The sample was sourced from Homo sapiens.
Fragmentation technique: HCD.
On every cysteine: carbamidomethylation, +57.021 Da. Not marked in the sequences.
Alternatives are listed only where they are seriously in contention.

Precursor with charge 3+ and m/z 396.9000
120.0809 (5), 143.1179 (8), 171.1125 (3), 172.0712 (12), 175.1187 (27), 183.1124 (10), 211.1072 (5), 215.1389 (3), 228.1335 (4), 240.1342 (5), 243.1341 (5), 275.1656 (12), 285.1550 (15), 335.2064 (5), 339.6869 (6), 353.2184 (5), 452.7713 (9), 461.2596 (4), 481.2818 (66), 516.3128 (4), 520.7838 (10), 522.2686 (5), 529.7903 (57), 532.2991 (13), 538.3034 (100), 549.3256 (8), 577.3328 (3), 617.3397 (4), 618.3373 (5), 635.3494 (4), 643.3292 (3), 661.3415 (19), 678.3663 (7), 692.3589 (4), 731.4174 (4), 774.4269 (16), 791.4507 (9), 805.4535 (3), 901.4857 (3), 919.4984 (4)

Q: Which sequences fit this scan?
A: INGIIEAFRR
Estimated confidence: 0.99

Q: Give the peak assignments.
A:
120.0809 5 Imm-F
143.1179 8 int. GI-CO
171.1125 3 int. GI
172.0712 12 int. NG
175.1187 27 y1
183.1124 10 n/a
211.1072 5 b2-NH3
215.1389 3 int. IE-CO
228.1335 4 b2
240.1342 5 n/a
243.1341 5 int. IE
275.1656 12 y4^2
285.1550 15 b3
335.2064 5 n/a
339.6869 6 y5^2
353.2184 5 n/a
452.7713 9 y7^2
461.2596 4 y3-NH3
481.2818 66 y8^2
516.3128 4 n/a
520.7838 10 n/a
522.2686 5 n/a
529.7903 57 y9-NH3^2
532.2991 13 y4-NH3
538.3034 100 y9^2
549.3256 8 y4
577.3328 3 n/a
617.3397 4 n/a
618.3373 5 n/a
635.3494 4 n/a
643.3292 3 n/a
661.3415 19 y5-NH3
678.3663 7 y5
692.3589 4 n/a
731.4174 4 n/a
774.4269 16 y6-NH3
791.4507 9 y6
805.4535 3 n/a
901.4857 3 n/a
919.4984 4 n/a

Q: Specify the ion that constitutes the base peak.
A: Peak at m/z 538.3034, assigned y9^2: the last 9 residues (NGIIEAFRR), charge 2+.

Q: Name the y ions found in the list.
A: y1, y4, y5, y6, y7, y8 and y9.

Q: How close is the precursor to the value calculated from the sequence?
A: Against the calculated m/z of 396.8998, the error is +0.6 ppm.

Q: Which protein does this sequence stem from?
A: Cornulin (CRNN, Q9UBG3), residues 8 to 17.